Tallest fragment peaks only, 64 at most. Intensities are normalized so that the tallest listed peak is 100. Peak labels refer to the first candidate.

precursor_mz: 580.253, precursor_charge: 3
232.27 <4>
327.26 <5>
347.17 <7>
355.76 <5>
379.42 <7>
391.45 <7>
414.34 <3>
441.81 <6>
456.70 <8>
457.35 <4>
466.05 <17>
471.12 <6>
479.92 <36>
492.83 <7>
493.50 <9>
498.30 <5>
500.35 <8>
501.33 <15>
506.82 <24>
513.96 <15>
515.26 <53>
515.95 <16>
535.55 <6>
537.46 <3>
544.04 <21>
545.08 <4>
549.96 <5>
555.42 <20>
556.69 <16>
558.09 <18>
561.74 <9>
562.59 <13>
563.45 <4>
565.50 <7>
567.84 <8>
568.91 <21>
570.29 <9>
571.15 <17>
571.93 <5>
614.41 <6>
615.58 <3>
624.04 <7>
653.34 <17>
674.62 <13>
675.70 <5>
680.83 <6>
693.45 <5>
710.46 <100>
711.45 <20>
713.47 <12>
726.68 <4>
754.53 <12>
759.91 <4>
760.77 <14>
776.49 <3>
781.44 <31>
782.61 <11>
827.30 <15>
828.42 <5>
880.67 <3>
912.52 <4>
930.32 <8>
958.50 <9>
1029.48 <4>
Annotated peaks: [(232.27, "y2"), (379.42, "y3"), (653.34, "y5"), (327.26, "y5²⁺"), (710.46, "y6"), (355.76, "y6²⁺"), (781.44, "y7"), (391.45, "y7²⁺"), (912.52, "y8"), (456.70, "y8²⁺"), (513.96, "y9²⁺"), (614.41, "b5"), (713.47, "b6"), (827.30, "b7"), (414.34, "b7²⁺"), (958.50, "b8"), (479.92, "b8²⁺"), (1029.48, "b9"), (544.04, "b10²⁺"), (624.04, "b11²⁺"), (680.83, "b12²⁺"), (754.53, "b13²⁺"), (515.26, "b4 or b9²⁺"), (711.45, "y6 13C"), (782.61, "y7 13C"), (828.42, "b7 13C")]
Match: DHDFVVNMAGC(+57.02)NFGR
Certainty: confident, 99%
Alternative assignments: nothing close
Modifications: carbamidomethylation on C11 | Chemical formula: C73H107N23O23S2 | Explained intensity: 55% | Backbone bonds with an ion: 9 of 14 | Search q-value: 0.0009 | Protein match: Probable alpha-1,6-mannosyltransferase MNN10 (MNN10, P50108) | Position in protein: 352-366 | Precursor neutral mass: 1737.737 Da | Residues whose order the peaks leave open: D1-V5, G14-R15

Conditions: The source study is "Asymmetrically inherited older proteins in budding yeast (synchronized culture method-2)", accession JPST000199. The specimen is from Saccharomyces cerevisiae. Sample conditions: run type: fraction series; material: mother cells; time: one synchronized cell cycle from virgin G1 cells; fraction: 8. Protease used: trypsin. These spectra were measured on LTQ Orbitrap. MS2 resolution: low (0.5 m/z tolerance).